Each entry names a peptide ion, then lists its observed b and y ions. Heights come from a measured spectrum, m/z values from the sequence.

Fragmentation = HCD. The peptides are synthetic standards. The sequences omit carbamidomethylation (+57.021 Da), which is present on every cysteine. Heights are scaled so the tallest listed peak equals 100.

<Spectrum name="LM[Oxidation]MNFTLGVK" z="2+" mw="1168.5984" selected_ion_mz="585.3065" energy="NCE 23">
<mz>1056.522 1023.500 924.432 909.486 867.410 778.446 754.326 664.403 653.279 528.764 517.334 506.210 455.247 416.287 392.167 303.203 261.127 246.181 147.113</mz>
<intensity>7 4 1 100 2 19 1 9 2 34 7 3 1 4 7 9 49 1 9</intensity>
<ann>"y9+" "b9+" "b8+" "y8+" "b7+" "y7+" "b6+" "y6+" "b5+" "y9++" "y5+" "b4+" "y8++" "y4+" "b3+" "y3+" "b2+" "y2+" "y1+"</ann>
</Spectrum>

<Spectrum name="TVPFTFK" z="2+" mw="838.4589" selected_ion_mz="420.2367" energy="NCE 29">
<mz>639.350 542.297 395.229 320.179 294.181 201.123 147.113</mz>
<intensity>100 9 14 60 7 26 5</intensity>
<ann>"y5+" "y4+" "y3+" "y5++" "y2+" "b2+" "y1+"</ann>
</Spectrum>

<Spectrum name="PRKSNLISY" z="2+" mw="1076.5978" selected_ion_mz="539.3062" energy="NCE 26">
<mz>896.531 824.451 809.499 696.415 583.331 448.769 405.253 382.197 348.711 269.113 254.161 182.081</mz>
<intensity>3 2 57 20 3 50 100 3 17 51 4 17</intensity>
<ann>"b8+" "y7+" "b7+" "b6+" "b5+" "b8++" "b7++" "y3+" "b6++" "y2+" "b2+" "y1+"</ann>
</Spectrum>

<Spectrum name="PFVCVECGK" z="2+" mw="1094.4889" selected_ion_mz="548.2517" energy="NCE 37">
<mz>998.443 851.375 752.307 592.276 504.228 493.208 364.165 344.197 245.128 204.134 147.113</mz>
<intensity>38 62 81 36 8 54 82 7 90 31 100</intensity>
<ann>"y8+" "y7+" "y6+" "y5+" "b4+" "y4+" "y3+" "b3+" "b2+" "y2+" "y1+"</ann>
</Spectrum>

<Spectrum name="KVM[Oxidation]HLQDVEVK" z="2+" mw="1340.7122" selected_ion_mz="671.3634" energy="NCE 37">
<mz>1114.556 1096.546 967.521 967.503 868.435 830.462 753.408 717.378 625.349 607.316 589.319 548.776 512.265 484.264 484.255 474.292 434.721 377.207 375.224 246.181 228.171 147.113</mz>
<intensity>6 20 33 33 22 31 9 20 16 7 13 14 11 34 34 28 87 10 18 80 14 100</intensity>
<ann>"y9+" "b9+" "y8+" "b8+" "b7+" "y7+" "b6+" "y6+" "b5+" "y10++" "y5+" "b9++" "b4+" "y8++" "b8++" "y4+" "b7++" "b6++" "y3+" "y2+" "b2+" "y1+"</ann>
</Spectrum>

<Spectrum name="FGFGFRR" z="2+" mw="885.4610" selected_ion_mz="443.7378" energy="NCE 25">
<mz>739.400 712.357 535.310 370.204 341.693 205.097 175.119</mz>
<intensity>28 51 32 49 36 50 100</intensity>
<ann>"y6+" "b6+" "y4+" "y6++" "y5++" "b2+" "y1+"</ann>
</Spectrum>

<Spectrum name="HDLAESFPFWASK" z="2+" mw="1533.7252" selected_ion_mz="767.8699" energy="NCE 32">
<mz>1397.674 1388.627 1301.595 1282.647 1230.558 1169.563 1098.526 1044.479 969.483 897.410 882.451 800.357 735.382 653.289 638.330 615.783 566.257 522.743 491.261 449.209 437.214 400.682 366.177 305.182 253.093 234.145 147.113</mz>
<intensity>17 2 5 23 5 21 13 26 15 3 11 32 58 13 5 4 18 1 28 6 19 1 26 28 100 35 14</intensity>
<ann>"y12+" "b12+" "b11+" "y11+" "b10+" "y10+" "y9+" "b9+" "y8+" "b8+" "y7+" "b7+" "y6+" "b6+" "y5+" "b10++" "b5+" "b9++" "y4+" "b8++" "b4+" "b7++" "b3+" "y3+" "b2+" "y2+" "y1+"</ann>
</Spectrum>

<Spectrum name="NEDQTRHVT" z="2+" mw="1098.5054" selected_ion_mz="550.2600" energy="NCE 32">
<mz>985.470 881.386 856.427 744.327 741.400 613.342 512.294 490.731 441.197 371.204 359.120 356.193 244.093 219.134 120.066 110.071</mz>
<intensity>12 66 80 39 39 21 15 20 100 13 15 16 33 17 40 25</intensity>
<ann>"y8+" "b7+" "y7+" "b6+" "y6+" "y5+" "y4+" "b8++" "b7++" "y6++" "b3+" "y3+" "b2+" "y2+" "y1+" "Imm-H"</ann>
</Spectrum>

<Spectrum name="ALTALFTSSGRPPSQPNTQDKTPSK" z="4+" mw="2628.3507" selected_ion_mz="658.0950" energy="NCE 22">
<mz>1330.660 1115.569 1080.538 1007.003 956.480 912.964 904.473 869.448 853.445 840.937 815.750 782.068 762.886 758.389 720.694 718.413 714.360 675.367 671.671 637.989 622.318 617.366 608.978 579.967 560.960 560.340 558.288 553.304 508.927 470.297 452.740 432.245 357.213 331.198 286.176 280.674 185.128 147.113</mz>
<intensity>1 1 4 9 7 3 1 3 1 1 76 29 6 48 100 1 1 1 52 28 1 6 13 10 1 1 5 2 1 18 1 1 17 2 26 1 39 1</intensity>
<ann>"y12+" "y10+" "y20++" "y19++" "y18++" "y17++" "y8+" "y16++" "y24+++" "y15++" "y23+++" "y22+++" "y14++" "y21+++" "y20+++" "b7+" "y13++" "y6+" "y19+++" "y18+++" "y11++" "b6+" "y17+++" "y16+++" "y15+++" "y5+" "y10++" "b11++" "y14+++" "b5+" "y8++" "y4+" "b4+" "y3+" "b3+" "y5++" "b2+" "y1+"</ann>
</Spectrum>

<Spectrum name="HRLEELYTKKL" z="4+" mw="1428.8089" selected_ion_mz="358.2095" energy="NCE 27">
<mz>1042.532 941.484 778.421 665.337 652.403 585.817 536.294 489.340 471.246 433.579 431.591 389.714 388.292 333.172 326.705 294.167 268.651 260.197 245.173 147.587 132.102</mz>
<intensity>4 6 29 58 6 4 5 25 8 32 6 86 12 100 4 5 17 32 6 6 15</intensity>
<ann>"b8+" "b7+" "b6+" "b5+" "y5+" "b9++" "b4+" "y4+" "b7++" "b10+++" "y10+++" "b6++" "y3+" "b5++" "y5++" "b2+" "b4++" "y2+" "y4++" "b2++" "y1+"</ann>
</Spectrum>

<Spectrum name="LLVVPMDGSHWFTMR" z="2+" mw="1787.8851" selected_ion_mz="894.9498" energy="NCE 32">
<mz>1562.724 1463.656 1364.587 1267.535 1136.494 1021.467 964.446 877.414 838.408 781.866 740.355 732.332 682.797 634.271 568.751 554.276 511.237 425.312 407.207 326.244 306.159 227.175 175.119</mz>
<intensity>5 9 100 8 9 22 2 6 1 1 7 9 55 5 5 5 3 3 3 48 1 81 3</intensity>
<ann>"y13+" "y12+" "y11+" "y10+" "y9+" "y8+" "y7+" "y6+" "y14++" "y13++" "y5+" "y12++" "y11++" "y10++" "y9++" "y4+" "y8++" "b4+" "y3+" "b3+" "y2+" "b2+" "y1+"</ann>
</Spectrum>

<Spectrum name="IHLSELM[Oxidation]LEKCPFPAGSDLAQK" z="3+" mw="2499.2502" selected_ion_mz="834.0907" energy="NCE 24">
<mz>1418.710 1290.615 1210.650 1177.580 1130.584 1125.561 1113.550 1082.555 1078.032 1069.019 1033.531 1025.503 960.982 953.512 904.440 891.950 886.463 856.431 840.428 830.922 807.905 789.410 774.380 734.370 718.373 709.858 693.393 685.844 645.811 605.829 580.309 565.796 459.293 451.266 443.735 364.234 346.208 275.171 251.150 147.113</mz>
<intensity>5 10 6 6 41 83 7 16 6 40 7 6 8 8 8 6 100 5 17 4 55 9 5 9 14 8 8 34 19 6 10 14 13 4 24 41 6 3 86 9</intensity>
<ann>"y13+" "y12+" "b10+" "b21++" "y11+" "y20++" "b20++" "b9+" "b19++" "y19++" "y10+" "y18++" "y17++" "b8+" "y16++" "b15++" "y9+" "b14++" "b7+" "y15++" "b13++" "y8+" "y14++" "b12++" "y7+" "y13++" "b6+" "b11++" "y12++" "b10++" "b5+" "y11++" "y4+" "b4+" "y9++" "b3+" "y3+" "y2+" "b2+" "y1+"</ann>
</Spectrum>